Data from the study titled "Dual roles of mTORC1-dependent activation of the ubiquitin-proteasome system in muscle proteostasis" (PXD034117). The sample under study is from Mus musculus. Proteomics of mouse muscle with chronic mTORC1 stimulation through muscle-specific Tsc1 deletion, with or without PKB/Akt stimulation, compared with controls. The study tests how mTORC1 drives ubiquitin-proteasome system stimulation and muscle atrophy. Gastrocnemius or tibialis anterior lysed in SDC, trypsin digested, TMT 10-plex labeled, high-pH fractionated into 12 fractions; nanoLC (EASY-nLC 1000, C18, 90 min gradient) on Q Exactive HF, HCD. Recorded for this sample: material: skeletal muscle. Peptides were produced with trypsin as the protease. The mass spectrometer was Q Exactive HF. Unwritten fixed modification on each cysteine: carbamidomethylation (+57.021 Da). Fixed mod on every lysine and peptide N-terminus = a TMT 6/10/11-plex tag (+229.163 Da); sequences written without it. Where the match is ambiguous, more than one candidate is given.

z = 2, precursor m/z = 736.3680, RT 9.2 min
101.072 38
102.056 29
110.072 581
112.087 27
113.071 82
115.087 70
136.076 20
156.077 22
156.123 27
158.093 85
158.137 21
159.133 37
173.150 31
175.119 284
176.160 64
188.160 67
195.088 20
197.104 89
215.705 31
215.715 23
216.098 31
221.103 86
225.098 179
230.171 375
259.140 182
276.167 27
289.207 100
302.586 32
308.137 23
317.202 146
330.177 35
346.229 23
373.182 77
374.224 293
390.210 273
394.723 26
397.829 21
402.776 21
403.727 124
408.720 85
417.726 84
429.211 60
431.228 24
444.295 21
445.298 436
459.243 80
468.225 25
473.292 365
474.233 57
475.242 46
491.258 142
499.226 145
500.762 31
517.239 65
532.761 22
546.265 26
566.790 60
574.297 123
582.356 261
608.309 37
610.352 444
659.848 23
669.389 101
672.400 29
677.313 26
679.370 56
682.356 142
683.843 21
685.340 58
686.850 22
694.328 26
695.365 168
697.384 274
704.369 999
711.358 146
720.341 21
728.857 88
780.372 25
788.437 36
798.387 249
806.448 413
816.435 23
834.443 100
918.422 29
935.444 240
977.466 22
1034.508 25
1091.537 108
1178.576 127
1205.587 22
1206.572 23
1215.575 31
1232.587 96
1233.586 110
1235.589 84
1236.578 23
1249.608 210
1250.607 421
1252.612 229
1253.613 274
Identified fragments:
imm(H)	110.07
imm(R-17)	112.09
y_1-17	158.09
y_1	175.12
cleaved tag	230.17
y_2-17	259.14
y_2	276.17
a_1	289.21
b_1	317.20
a_2	346.23
y_3-17	373.18
b_2	374.22
y_3	390.21
b_6-18^2	408.72
b_6^2	417.73
a_3	445.30
b_3	473.29
y_4-17	474.23
y_4	491.26
b_8-18^2	532.76
y_5-64	574.30
a_4	582.36
b_4	610.35
a_5	669.39
b_5-18	679.37
b_5	697.38
p-64^2	704.37
y_6-64	711.36
y_7-64	798.39
a_6	806.45
b_6-18	816.44
b_6	834.44
y_8-64	935.44
y_9-64	1034.51
y_10-64	1091.54
Best hit: SGVHSHM(+15.99)TNTR
Certainty: 0.99
PTMs: oxidation on M7
Theoretical neutral mass: 1470.7201 Da
Precursor mass error: +0.9 ppm
Cleavages seen: 10 of 10
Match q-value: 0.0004
Source protein: 5-oxoprolinase (Oplah, Q8K010)
Location: 1134-1144
Protein's organism: Mus musculus
Order not shown by the fragments: none